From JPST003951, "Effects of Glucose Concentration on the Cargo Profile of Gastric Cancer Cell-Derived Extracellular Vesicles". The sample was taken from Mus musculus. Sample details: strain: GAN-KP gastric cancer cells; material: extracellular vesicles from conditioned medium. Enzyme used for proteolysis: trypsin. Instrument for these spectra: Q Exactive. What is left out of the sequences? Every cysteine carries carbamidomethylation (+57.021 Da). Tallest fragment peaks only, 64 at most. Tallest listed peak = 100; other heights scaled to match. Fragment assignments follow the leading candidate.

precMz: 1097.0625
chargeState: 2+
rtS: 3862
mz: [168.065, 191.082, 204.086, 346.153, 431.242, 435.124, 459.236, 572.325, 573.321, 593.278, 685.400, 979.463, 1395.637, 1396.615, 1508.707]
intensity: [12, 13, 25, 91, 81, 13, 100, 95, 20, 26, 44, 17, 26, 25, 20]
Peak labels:
  593.278 y_5
  979.463 y_9
  1395.637 y_13
  1508.707 y_14
  346.153 b_3
  459.236 b_4
  572.325 b_5
  685.400 b_6
  191.082 b_2-H2O
  431.242 a_4
Candidate: (pyro)-QPHILLLDEATSALDTESEK
Reliability: high
Alternative assignments: n/a
Calculated monoisotopic mass: 2192.0849 Da
Mass error: +11.7 ppm
Share of listed intensity explained: 84%
Cleavages seen: 7 of 19
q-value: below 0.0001
Residues the ladder does not order: Q1-H3, D8-T11, S12-D15, T16-K20